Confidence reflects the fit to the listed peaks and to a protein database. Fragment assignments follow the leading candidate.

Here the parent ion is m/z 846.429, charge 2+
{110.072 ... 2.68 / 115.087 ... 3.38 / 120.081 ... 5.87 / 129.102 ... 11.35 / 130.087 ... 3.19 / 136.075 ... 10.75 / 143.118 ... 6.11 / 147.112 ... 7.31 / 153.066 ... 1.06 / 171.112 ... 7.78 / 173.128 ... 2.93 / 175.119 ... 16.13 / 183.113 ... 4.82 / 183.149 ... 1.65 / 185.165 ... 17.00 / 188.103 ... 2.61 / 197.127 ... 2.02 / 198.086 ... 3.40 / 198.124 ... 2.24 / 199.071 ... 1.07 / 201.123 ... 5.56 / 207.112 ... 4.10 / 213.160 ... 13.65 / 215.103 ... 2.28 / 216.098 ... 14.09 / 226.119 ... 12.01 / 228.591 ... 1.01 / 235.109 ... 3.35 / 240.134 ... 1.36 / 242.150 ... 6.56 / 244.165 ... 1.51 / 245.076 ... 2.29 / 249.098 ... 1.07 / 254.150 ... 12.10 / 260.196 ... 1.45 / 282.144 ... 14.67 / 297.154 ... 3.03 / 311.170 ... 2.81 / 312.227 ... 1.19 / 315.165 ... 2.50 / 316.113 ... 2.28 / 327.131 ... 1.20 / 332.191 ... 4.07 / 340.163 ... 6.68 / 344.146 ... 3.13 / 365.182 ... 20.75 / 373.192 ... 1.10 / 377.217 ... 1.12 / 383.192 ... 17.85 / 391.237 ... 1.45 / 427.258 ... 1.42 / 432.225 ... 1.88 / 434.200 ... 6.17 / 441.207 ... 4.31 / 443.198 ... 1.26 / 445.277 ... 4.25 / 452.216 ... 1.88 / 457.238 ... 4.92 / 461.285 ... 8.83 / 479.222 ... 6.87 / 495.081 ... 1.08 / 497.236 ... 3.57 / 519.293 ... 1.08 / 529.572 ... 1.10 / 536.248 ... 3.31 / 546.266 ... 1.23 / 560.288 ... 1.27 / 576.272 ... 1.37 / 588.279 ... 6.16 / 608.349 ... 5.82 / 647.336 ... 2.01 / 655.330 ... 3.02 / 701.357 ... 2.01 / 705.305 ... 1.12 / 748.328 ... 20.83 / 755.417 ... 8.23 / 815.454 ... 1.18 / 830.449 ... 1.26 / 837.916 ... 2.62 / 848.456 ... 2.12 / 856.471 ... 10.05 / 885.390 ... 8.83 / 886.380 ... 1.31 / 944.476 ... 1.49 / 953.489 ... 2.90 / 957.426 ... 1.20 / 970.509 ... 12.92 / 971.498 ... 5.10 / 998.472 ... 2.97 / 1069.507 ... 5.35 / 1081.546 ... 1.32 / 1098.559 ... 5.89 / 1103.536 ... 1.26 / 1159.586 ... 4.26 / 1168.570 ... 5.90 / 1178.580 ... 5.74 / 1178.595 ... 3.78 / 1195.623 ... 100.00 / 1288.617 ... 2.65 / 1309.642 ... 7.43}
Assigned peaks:
175.119  y1 +R
461.285  y4 +GTK
608.349  y5 +F
755.417  y6 +F
856.471  y7 +T
970.509  y8 +N
1098.559  y9 +Q
1195.623  y10 +P
1309.642  y11 +N
655.330  y11++
282.144  b3 +(pyro)-QAV
383.192  b4 +T
497.236  b5 +N
1288.617  b12
953.489  y8-NH3
1081.546  y9-NH3
1178.595  y10-NH3
365.182  b4-H2O
479.222  b5-H2O
576.272  b6-H2O
254.150  a3
837.916  prec-NH3++
143.118  int. AV-CO
171.112  int. AV
173.128  int. VT-CO
183.113  int. VT-H2O
188.103  int. TN-CO
198.086  int. TN-H2O
198.124  int. PQ-CO
201.123  int. VT
216.098  int. TN
226.119  int. PQ
297.154  int. VTN-H2O
315.165  int. VTN
340.163  int. NPQ
441.207  int. TNPQ
588.279  int. PQNTF
120.081  immonium F
Candidate: (pyro)-QAVTNPQNTFFGTKR
P(correct): 99%
Cleavages seen: 11 of 14
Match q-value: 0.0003
Precursor neutral mass: 1690.843 Da
Order not fixed by the main ion series: Q1-V3, T13-K14

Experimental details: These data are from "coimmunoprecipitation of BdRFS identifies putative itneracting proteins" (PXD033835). The specimen is from Brachypodium distachyon. Recorded for this sample: material: leaf; health: healthy; extract: co-immunoprecipitation eluate, in-gel trypsin digest. Enzymatic digestion was performed using trypsin. The instrument in this experiment was Q Exactive HF. Where isotope peaks gave a fragment's charge, it was converted to its singly charged m/z.